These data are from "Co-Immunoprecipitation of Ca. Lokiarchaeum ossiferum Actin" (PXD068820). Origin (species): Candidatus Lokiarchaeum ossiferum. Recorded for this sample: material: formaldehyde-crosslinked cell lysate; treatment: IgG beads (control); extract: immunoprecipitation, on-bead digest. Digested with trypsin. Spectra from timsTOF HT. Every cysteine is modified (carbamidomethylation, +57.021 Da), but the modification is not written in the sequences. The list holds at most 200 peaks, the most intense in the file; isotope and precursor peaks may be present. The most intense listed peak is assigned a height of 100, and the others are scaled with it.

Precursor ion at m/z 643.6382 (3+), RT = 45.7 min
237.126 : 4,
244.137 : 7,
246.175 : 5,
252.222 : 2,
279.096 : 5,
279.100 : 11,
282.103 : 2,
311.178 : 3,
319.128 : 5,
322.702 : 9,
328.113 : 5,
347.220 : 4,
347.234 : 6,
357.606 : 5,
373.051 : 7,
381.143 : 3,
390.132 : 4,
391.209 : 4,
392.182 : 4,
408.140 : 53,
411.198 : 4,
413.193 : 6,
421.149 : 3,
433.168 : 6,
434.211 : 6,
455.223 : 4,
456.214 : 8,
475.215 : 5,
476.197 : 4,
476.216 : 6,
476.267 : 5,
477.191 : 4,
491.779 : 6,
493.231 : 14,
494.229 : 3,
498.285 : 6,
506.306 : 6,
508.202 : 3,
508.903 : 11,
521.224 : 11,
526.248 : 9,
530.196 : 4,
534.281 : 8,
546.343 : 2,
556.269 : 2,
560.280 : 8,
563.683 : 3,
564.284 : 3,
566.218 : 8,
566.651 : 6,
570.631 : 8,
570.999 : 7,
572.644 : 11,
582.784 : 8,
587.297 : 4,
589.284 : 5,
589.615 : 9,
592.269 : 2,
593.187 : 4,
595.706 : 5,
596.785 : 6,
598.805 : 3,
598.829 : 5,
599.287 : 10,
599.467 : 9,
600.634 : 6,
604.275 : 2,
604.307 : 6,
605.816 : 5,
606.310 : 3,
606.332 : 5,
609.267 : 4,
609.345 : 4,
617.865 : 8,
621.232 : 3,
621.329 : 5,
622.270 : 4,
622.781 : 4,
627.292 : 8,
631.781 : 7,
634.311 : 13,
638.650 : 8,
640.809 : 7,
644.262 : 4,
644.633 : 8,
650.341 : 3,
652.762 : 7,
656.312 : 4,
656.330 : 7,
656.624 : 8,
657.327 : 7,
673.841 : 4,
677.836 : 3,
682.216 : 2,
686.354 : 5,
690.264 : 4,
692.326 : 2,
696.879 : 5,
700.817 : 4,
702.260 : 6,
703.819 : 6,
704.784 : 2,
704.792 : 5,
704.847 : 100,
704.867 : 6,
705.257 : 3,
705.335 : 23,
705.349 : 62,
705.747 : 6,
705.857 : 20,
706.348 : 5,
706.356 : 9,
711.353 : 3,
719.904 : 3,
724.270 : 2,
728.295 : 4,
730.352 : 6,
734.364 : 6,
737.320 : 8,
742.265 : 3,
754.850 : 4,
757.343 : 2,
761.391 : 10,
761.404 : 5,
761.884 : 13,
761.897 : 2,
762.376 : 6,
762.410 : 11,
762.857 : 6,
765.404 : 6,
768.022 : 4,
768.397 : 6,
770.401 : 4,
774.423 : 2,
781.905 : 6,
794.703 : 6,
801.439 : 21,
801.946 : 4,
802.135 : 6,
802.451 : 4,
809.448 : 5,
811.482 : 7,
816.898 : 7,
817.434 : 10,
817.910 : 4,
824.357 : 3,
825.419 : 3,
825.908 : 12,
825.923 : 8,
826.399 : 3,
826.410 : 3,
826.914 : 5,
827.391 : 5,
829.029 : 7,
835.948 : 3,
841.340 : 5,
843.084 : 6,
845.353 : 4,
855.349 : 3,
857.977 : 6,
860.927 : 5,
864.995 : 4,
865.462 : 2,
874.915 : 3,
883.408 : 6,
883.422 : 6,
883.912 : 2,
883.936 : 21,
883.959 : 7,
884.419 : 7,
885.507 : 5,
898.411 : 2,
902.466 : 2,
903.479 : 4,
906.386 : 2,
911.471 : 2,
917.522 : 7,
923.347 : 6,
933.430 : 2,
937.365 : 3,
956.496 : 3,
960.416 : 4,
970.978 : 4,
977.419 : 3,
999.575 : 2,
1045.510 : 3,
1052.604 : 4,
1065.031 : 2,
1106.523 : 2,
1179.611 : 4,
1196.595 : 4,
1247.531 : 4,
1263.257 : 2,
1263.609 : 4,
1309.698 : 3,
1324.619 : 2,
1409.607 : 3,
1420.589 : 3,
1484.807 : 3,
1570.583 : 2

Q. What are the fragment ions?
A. b2 at 279.096 | y3 at 347.234 | b3-H2O at 390.132 | b3 at 408.140 | a4 at 493.231 | b4 at 521.224 | y9 2+ at 534.281 | y15 3+ at 589.284 | y15 3+ 13C at 589.615 | internal PDELH at 592.269 | y10 2+ at 598.805 | y11 2+ at 656.330 | y12 2+ at 704.847 | y13 2+ at 761.391 | y13 2+ 13C at 761.897 | y14-H2O 2+ at 816.898 | y7 at 817.434 | y14 2+ at 825.908 | y14 2+ 13C at 826.410 | y14 2+ 13C2 at 826.914 | y15-NH3 2+ at 874.915 | y15 2+ at 883.422 | y10 at 1196.595

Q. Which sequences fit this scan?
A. YDEIPDELHHAFDTVK
Confidence in the match: 99%